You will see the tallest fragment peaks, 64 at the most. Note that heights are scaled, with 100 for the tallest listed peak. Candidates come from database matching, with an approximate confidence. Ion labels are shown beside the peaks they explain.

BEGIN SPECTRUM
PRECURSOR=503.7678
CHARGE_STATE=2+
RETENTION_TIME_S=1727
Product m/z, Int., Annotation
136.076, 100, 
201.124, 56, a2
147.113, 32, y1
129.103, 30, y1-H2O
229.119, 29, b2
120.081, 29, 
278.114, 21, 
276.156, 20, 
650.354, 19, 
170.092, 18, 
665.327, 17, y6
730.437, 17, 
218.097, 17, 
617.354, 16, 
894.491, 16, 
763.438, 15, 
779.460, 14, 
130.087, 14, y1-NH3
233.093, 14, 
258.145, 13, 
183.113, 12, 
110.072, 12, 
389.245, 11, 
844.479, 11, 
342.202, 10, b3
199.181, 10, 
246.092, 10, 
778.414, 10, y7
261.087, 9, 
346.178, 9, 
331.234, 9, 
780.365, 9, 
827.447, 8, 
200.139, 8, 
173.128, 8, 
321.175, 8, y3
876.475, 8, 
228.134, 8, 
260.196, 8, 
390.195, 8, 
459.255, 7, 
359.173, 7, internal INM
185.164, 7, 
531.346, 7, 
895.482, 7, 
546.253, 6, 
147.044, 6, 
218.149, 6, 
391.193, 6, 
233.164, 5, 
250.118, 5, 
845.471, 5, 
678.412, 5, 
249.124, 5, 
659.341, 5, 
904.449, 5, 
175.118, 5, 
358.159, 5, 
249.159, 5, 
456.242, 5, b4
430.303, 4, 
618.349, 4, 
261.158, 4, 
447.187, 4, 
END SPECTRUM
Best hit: DLINMVSSK
ID confidence: secure, 98%
Modifications: none | Calculated monoisotopic mass: 1005.5165 Da | Precursor mass error: +4.5 ppm | Intensity explained: 27% | Cleavages seen: 5 of 8 | Precursor neutral mass: 1005.521 Da

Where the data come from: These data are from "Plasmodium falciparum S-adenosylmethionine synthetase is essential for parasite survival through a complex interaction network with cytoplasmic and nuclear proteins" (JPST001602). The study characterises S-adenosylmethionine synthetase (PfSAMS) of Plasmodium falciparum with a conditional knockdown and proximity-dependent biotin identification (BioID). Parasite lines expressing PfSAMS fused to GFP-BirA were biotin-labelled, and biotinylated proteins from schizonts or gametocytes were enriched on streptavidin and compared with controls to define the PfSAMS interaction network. Conditions of this sample: organism: Plasmodium falciparum; strain: NF54; extract: streptavidin pull-down of biotinylated proteins; method: nanoLC-MS/MS Orbitrap Exploris 480 DDA positive mode. For digestion, trypsin was used. Dissociation method: HCD.